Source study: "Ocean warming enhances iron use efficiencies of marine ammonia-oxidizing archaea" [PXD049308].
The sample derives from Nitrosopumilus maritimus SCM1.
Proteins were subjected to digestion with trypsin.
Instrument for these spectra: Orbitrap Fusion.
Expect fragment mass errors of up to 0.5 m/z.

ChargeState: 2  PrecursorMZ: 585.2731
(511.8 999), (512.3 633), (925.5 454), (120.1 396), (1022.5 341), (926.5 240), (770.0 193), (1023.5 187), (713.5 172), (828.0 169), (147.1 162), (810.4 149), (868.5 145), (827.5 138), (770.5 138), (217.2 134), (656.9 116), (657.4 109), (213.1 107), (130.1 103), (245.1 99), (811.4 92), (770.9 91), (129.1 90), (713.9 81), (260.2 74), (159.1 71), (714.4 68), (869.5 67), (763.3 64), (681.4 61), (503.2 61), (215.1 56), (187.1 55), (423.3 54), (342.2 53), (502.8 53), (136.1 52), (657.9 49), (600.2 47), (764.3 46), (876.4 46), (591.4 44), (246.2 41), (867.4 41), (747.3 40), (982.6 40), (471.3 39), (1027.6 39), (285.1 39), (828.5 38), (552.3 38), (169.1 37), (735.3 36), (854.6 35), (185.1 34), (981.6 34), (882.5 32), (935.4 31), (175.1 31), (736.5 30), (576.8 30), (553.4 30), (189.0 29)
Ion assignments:
| m/z | ion |
|---|---|
| 129.1 | y_1-H2O |
| 130.1 | y_1-NH3 |
| 136.1 | Y immonium |
| 147.1 | y_1 |
| 217.2 | a_2 |
| 245.1 | b_2 |
| 260.2 | y_2 |
| 342.2 | b_3-H2O |
| 423.3 | y_3 |
| 471.3 | b_4-H2O |
| 511.8 | y_8^2+ |
| 552.3 | y_4 |
| 600.2 | b_5-H2O |
| 681.4 | y_5 |
| 747.3 | b_6 |
| 810.4 | y_6 |
| 811.4 | y_6 13C |
| 925.5 | y_7 |
| 926.5 | y_7 13C |
| 1022.5 | y_8 |
| 1023.5 | b_8 |
Potential peptides:
- FPDEEEYLK | 99%
Molecular formula: C54H76N10O19
Calculated mass: 1168.5288 Da
Precursor error: +2.4 ppm
Explained intensity: 48%
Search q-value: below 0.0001
Protein match: Aspartate carbamoyltransferase catalytic subunit (pyrB, A9A2Q5)
Observed mass: 1168.532 Da